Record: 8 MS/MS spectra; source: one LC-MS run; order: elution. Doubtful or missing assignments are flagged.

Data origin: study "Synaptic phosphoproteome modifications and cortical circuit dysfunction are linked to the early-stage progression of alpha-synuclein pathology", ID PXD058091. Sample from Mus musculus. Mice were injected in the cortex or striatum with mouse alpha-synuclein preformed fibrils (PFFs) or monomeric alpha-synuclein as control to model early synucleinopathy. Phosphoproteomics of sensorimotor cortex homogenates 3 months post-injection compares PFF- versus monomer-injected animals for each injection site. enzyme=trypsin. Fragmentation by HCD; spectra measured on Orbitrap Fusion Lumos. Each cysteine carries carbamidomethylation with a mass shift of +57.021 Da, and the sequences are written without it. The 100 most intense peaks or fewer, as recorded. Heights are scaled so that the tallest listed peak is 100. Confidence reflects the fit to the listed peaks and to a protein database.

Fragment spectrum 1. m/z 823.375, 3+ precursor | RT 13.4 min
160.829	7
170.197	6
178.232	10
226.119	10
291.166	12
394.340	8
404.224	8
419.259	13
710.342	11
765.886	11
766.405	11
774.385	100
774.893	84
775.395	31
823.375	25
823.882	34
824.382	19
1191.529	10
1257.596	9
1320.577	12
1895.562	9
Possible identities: no confident match

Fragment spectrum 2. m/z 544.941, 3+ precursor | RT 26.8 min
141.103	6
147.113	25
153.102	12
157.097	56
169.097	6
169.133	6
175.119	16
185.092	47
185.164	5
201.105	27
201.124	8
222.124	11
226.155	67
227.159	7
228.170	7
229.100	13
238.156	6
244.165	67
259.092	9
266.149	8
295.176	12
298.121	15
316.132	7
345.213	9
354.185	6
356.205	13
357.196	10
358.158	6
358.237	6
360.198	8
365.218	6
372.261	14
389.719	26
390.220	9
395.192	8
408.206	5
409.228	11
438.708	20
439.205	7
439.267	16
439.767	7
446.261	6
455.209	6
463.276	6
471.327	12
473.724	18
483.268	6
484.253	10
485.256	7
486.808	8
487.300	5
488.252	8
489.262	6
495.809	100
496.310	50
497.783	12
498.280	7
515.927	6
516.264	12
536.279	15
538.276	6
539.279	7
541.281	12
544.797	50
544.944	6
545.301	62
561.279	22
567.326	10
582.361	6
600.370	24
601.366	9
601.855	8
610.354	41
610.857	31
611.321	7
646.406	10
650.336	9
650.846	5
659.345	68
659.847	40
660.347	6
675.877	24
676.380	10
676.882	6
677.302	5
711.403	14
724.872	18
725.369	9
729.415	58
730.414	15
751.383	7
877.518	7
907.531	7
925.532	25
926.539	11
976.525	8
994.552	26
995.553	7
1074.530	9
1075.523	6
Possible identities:
1. SPMPKS[Phospho]PVEEVKPK (99%)
Molecular formula: C69H118N17O24PS; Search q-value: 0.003; Stretches of unproven order: P4-K5, P7-V8
Assignments:
147.113  y1
244.165  y2
372.261  y3
471.327  y4
600.370  y5
729.415  y6
925.532  y8
463.276  y8++
659.345  y11++
724.872  y12++
515.927  y13+++
185.092  b2
316.132  b3
541.281  b5
226.155  y2-H2O
582.361  y5-H2O
711.403  y6-H2O
356.205  y6-H2O++
907.531  y8-H2O
994.552  y9-H3PO4
1074.530  y9-H2O
497.783  y9-H3PO4++
610.354  y11-H3PO4++
650.336  y11-H2O++
675.877  y12-H3PO4++
298.121  b3-H2O
354.185  b7-H3PO4++
157.097  a2
544.944  parent+++
201.105  int PM-CO
228.170  int VK
229.100  int PM
259.092  int EE
357.196  int MPK
358.158  int VEE
227.159  y2-H2O isotope
610.857  y11-H3PO4++ isotope
659.847  y11++ isotope
660.347  y11++ 2nd isotope
676.380  y12-H3PO4++ isotope
676.882  y12-H3PO4++ 2nd isotope
725.369  y12++ isotope
730.414  y6 isotope
926.539  y8 isotope
995.553  y9-H3PO4 isotope

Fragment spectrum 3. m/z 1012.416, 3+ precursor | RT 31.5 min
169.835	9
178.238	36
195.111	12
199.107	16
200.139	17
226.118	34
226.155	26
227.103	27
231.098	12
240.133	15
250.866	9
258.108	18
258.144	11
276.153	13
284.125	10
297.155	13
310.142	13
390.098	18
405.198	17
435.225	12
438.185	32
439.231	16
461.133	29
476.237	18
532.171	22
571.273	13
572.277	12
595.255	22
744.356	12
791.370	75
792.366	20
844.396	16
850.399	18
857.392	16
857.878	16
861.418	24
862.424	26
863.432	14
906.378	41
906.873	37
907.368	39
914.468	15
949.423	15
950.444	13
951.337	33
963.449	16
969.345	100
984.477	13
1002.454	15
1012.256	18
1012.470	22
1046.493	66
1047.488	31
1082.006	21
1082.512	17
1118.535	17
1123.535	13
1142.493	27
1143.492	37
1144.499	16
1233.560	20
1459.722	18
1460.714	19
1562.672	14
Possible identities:
1. GSEPETPSEKVEGS[Phospho]N[Deamidated]GAAT[Phospho]PSAPVCGSGSK (30%)
2. GSEPET[Phospho]PSEKVEGSNGAAT[Phospho]PSAPVCGSGSK at M+1 (10%)
3. GSEPETPSEKVEGS[Phospho]NGAAT[Phospho]PSAPVCGSGSK at M+1 (5%)
Assignments under the best match:
435.225  y5
595.255  y6
791.370  y8
862.424  y9
949.423  y10
1046.493  y11
571.273  b11++
844.396  y9-H2O
1123.535  b11-H2O
863.432  y9 isotope
1047.488  y11 isotope

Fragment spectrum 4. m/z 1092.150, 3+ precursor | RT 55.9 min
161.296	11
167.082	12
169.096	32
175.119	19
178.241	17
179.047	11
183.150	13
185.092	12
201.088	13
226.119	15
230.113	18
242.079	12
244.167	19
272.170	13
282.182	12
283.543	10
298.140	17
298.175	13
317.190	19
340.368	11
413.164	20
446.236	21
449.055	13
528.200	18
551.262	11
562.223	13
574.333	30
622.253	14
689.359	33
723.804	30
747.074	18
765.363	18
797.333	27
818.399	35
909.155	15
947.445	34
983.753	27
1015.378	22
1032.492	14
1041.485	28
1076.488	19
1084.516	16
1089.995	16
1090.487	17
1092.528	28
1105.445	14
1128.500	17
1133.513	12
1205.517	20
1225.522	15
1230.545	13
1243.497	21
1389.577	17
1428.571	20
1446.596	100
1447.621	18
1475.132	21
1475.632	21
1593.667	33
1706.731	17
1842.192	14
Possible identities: not identified

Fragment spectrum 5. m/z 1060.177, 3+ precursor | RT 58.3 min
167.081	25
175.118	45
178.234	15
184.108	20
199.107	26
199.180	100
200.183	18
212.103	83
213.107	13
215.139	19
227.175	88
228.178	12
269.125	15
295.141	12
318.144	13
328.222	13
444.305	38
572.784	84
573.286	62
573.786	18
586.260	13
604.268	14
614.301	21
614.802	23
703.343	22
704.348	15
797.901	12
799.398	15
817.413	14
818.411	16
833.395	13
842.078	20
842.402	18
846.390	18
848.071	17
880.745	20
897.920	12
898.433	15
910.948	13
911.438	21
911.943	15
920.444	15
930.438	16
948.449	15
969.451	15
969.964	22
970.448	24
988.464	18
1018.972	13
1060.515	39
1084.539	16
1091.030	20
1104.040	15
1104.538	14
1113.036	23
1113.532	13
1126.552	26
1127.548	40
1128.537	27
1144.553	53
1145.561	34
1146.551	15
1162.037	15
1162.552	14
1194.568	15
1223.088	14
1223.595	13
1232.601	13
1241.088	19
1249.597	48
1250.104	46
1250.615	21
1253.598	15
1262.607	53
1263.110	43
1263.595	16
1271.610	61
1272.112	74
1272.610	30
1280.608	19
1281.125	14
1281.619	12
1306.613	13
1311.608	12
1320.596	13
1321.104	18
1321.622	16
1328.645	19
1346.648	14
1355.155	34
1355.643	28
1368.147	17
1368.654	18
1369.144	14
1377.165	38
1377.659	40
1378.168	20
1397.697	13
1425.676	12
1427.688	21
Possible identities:
1. LLTPNPGYGTQVGTSPAPTT[Phospho]PTEEEDLRR at M+1 (85%)
Molecular formula: C133H214N37O51P; Stretches of unproven order: P4-S15, P16-T20, P21-E23, E24-D26, L27-R28
Assignments:
175.118  y1
444.305  y3
817.413  y6
1144.553  y9
572.784  y9++
846.390  y14++
1425.676  y26++
227.175  b2
328.222  b3
799.398  y6-H2O
1126.552  y9-H2O
1127.548  y9-NH3
614.301  y10-H3PO4++
1328.645  y11-H3PO4
1311.608  y24-NH3++
199.180  a2
269.125  int NPG
318.144  int PGY
586.260  int PNPGYG
604.268  int PGYGTQ
200.183  a2 isotope
228.178  b2 isotope
573.286  y9++ isotope
573.786  y9++ 2nd isotope
614.802  y10-H3PO4++ isotope
818.411  y6 isotope
1145.561  y9 isotope

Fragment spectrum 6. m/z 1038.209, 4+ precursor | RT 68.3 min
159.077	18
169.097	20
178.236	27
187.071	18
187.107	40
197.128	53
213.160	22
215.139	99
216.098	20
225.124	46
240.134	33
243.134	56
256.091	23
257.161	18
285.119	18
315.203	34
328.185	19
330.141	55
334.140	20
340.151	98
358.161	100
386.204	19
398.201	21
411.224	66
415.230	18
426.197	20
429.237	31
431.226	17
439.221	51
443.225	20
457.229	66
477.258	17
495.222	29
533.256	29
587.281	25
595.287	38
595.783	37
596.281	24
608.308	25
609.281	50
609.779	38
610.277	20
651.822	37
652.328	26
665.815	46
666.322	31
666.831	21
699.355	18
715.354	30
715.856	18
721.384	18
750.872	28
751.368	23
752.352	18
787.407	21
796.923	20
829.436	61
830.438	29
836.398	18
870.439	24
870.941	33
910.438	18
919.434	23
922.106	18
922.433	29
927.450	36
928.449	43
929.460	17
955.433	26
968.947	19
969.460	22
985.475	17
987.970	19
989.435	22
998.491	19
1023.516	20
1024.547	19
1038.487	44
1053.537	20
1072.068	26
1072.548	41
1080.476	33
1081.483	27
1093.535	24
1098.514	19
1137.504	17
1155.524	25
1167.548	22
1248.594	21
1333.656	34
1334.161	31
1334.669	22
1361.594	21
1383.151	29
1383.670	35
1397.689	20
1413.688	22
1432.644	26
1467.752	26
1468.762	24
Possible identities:
1. EIDVLEFGES[Phospho]APAASKENSAAPS[Phospho]PGRPQSAS[Phospho]PAKEEQK (20%)
2. EIDVLEFGESAPAASKENS[Phospho]AAPS[Phospho]PGRPQSAS[Phospho]PAKEEQK (10%)
3. EIDVLEFGESAPAAS[Phospho]KENSAAPS[Phospho]PGRPQSAS[Phospho]PAKEEQK (10%)
4. EIDVLEFGES[Phospho]APAASKENSAAPSPGRPQS[Phospho]AS[Phospho]PAKEEQK (10%)
Localization is not certain.
Assignments under the best match:
533.256  y4
829.436  y7
243.134  b2
358.161  b3
457.229  b4
699.355  b6
257.161  y2-H2O
386.204  y3-H2O
836.398  y15-H2O++
225.124  b2-H2O
340.151  b3-H2O
439.221  b4-H2O
215.139  a2
429.237  a4
240.134  int APA
328.185  int IDV
334.140  int EFG
830.438  y7 isotope

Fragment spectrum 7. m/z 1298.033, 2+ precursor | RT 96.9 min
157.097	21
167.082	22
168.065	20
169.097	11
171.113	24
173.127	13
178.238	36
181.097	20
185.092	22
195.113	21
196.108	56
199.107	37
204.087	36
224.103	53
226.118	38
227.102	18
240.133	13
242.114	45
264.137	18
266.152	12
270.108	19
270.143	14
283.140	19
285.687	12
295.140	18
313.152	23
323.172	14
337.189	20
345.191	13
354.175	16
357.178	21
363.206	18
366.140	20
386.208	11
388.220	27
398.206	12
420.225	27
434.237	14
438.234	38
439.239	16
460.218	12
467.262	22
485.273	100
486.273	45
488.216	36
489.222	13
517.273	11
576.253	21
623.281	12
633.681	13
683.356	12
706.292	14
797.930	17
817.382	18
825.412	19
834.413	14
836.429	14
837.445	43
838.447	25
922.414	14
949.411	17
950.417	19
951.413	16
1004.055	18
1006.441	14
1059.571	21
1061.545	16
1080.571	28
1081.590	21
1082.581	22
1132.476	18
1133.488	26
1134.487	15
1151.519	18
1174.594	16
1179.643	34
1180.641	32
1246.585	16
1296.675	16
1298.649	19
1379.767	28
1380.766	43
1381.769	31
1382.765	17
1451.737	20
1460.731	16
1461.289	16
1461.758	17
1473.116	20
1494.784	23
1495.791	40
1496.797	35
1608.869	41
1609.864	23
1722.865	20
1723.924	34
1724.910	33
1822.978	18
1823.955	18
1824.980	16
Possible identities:
1. QPPPPPPAS[Phospho]GSS[Phospho]AS[Phospho]GPGRGGRGGGGGR (20%)
2. QPPPPPPAS[Phospho]GS[Phospho]SAS[Phospho]GPGRGGRGGGGGR (20%)
3. QPPPPPPAS[Phospho]GS[Phospho]S[Phospho]ASGPGRGGRGGGGGR (15%)
4. QPPPPPPASGS[Phospho]S[Phospho]AS[Phospho]GPGRGGRGGGGGR (5%)
Localization is not certain.
Assignments under the best match:
460.218  y6
226.118  b2
323.172  b3
420.225  b4
517.273  b5
949.411  b9
1006.441  b10
1133.488  b25-H3PO4++
950.417  b9 isotope
951.413  b9 2nd isotope

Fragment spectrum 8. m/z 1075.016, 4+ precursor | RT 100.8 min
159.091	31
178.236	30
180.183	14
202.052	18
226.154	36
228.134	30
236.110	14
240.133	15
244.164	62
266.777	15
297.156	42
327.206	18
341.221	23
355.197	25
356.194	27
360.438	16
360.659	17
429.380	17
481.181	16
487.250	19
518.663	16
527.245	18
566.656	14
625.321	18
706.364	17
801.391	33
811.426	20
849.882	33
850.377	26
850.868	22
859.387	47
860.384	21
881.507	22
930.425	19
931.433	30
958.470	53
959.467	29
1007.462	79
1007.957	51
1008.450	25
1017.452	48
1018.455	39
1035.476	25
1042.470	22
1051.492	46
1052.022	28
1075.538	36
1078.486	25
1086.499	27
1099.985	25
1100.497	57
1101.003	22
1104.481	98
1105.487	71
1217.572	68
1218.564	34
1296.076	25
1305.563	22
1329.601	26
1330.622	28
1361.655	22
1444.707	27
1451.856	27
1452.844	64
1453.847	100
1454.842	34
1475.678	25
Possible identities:
1. LRTESIEEHAT[Phospho]PNSAPAQWPGVSSLINLLSSAQDEDQPK at M+1 (50%)
2. LRTES[Phospho]IEEHATPNSAPAQWPGVSSLINLLSSAQDEDQPK at M+1 (20%)
3. LRT[Phospho]ESIEEHATPNSAPAQWPGVSSLINLLSSAQDEDQPK at M+1 (5%)
4. LRTESIEEHATPNS[Phospho]APAQWPGVSSLINLLSSAQDEDQPK at M+1 (5%)
Localization is not certain.
Assignments under the best match:
244.164  y2
487.250  y4
859.387  y7
930.425  y8
1017.452  y9
1104.481  y10
1217.572  y11
1330.622  y12
1444.707  y13
958.470  b8
1099.985  b19++
226.154  y2-H2O
355.197  y3-NH3
811.426  b7-H2O
1329.601  b11-H2O
625.321  b11-H3PO4++
849.882  b15-H2O++
1361.655  b25-NH3++
240.133  int APA
297.156  int PAQ
341.221  int LIN
159.091  W immonium
850.377  b15-H2O++ isotope
860.384  y7 isotope
931.433  y8 isotope
959.467  b8 isotope
1018.455  y9 isotope
1105.487  y10 isotope